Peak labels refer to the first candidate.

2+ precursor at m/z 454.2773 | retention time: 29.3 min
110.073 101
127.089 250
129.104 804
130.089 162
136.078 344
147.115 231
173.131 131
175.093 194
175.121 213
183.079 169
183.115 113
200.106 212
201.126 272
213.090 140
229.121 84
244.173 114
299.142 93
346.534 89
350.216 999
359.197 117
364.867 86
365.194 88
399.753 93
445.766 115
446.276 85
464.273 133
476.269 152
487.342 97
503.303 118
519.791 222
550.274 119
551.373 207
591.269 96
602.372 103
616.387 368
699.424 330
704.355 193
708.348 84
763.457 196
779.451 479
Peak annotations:
175.121,y1 +R
503.303,y4 +NTL
616.387,y5 +I
779.451,y6 +Y
445.766,precursor-NH3^2+
136.078,immonium Y
First choice: KYINTLR
Probability correct: 99%
Calculated mass: 906.5287 Da | Precursor mass error: +12.5 ppm | Organism: Brochothrix thermosphacta | Precursor neutral mass: 906.540 Da | Order not fixed by the main ion series: N4-L6

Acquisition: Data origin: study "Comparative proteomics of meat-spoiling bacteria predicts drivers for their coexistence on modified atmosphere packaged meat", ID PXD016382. enzyme=trypsin. Peptides were fragmented with HCD and the spectra were recorded on Q Exactive HF-X.